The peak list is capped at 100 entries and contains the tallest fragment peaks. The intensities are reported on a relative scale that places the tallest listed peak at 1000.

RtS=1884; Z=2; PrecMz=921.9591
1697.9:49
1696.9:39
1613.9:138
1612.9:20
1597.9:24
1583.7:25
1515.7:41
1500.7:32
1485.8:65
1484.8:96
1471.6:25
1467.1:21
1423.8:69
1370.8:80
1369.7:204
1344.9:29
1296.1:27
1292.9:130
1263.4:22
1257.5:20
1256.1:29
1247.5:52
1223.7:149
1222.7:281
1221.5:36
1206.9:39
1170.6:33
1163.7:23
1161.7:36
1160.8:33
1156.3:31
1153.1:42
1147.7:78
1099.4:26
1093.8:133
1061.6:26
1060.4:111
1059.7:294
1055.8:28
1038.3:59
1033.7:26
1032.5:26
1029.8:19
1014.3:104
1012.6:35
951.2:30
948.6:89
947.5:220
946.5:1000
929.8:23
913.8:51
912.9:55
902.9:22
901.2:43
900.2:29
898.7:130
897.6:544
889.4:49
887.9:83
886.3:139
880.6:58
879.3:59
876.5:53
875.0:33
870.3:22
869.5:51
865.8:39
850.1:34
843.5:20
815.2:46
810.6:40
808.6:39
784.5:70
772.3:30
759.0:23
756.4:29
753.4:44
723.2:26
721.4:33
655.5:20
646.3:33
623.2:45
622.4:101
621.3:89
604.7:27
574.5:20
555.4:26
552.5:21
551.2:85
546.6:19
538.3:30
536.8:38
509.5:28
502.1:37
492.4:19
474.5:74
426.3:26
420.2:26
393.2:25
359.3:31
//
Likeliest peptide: TKEDFYLPQVAMC(cam)LK
Posterior probability: 99%
PTMs: carbamidomethylation on C13; Molecular formula: C83H131N19O24S2; Calculated monoisotopic mass: 1841.9056 Da; Error: -1.0 ppm; Backbone bonds with an ion: 11 of 14; Source protein: Proline betaine:corrinoid methyltransferase (mtpB, P0DX09); Location: 146-160; Precursor neutral mass: 1841.904 Da; Residues whose order the peaks leave open: T1-K2, P8-Q9, C13-L14
Annotation: 359.3 (b3); 551.2 (y4); 621.3 (b5); 622.4 (y5); 721.4 (y6); 756.4 (a6); 784.5 (b6); 880.6 (b7-NH3); 897.6 (b7); 898.7 (b7 iso1); 946.5 (y8); 947.5 (y8 iso1); 1059.7 (y9); 1222.7 (y10); 1223.7 (y10 iso1); 1292.9 (b11); 1369.7 (y11); 1370.8 (y11 iso1); 1423.8 (b12); 1484.8 (y12); 1485.8 (y12 iso1); 1613.9 (y13); 1696.9 (b14); 1697.9 (b14 iso1)

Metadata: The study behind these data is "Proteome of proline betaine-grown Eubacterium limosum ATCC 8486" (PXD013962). The sample originates from Eubacterium limosum. The sample: strain: ATCC 8486; material: cells; medium: defined medium with 50 mM proline betaine; treatment: growth substrate proline betaine. Proteins were digested with trypsin. MS used: Orbitrap Fusion. Fragment masses are of low resolution, good to about 0.5 m/z.